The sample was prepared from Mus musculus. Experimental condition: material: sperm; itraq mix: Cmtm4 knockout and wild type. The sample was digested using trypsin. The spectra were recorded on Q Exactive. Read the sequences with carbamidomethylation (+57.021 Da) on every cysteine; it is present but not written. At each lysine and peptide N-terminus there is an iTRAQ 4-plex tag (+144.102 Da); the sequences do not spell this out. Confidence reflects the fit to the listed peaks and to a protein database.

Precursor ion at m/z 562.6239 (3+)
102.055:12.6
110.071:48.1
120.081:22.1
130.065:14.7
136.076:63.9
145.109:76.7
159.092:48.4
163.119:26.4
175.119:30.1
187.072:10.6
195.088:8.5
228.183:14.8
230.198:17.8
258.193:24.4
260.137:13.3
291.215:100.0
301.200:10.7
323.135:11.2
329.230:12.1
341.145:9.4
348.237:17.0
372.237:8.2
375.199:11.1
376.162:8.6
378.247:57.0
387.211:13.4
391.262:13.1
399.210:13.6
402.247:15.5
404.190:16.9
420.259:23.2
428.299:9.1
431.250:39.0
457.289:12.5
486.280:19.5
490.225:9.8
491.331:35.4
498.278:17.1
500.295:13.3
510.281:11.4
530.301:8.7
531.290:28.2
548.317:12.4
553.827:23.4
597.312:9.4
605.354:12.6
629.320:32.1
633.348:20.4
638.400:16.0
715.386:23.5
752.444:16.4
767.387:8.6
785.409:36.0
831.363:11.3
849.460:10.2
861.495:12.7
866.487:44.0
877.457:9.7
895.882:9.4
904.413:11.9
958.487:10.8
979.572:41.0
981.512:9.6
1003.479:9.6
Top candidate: LAQSNGWGVMVSHR, high
PTMs: only the fixed ones
Elemental formula: C70[13C]3H116N23[15N]O20S
Monoisotopic mass: 1684.8589 Da
Precursor error: -5.4 ppm
Share of listed intensity explained: 29%
Bond coverage: 10 of 13
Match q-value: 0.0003
Fragment matches: 110.071 immonium H | 145.109 whole tag | 159.092 immonium W | 175.119 y1 | 230.198 a1 | 258.193 b1 | 329.230 b2 | 399.210 y3 | 457.289 b3 | 498.278 y4 | 629.320 y5 | 715.386 b6 | 785.409 y7 | 958.487 b8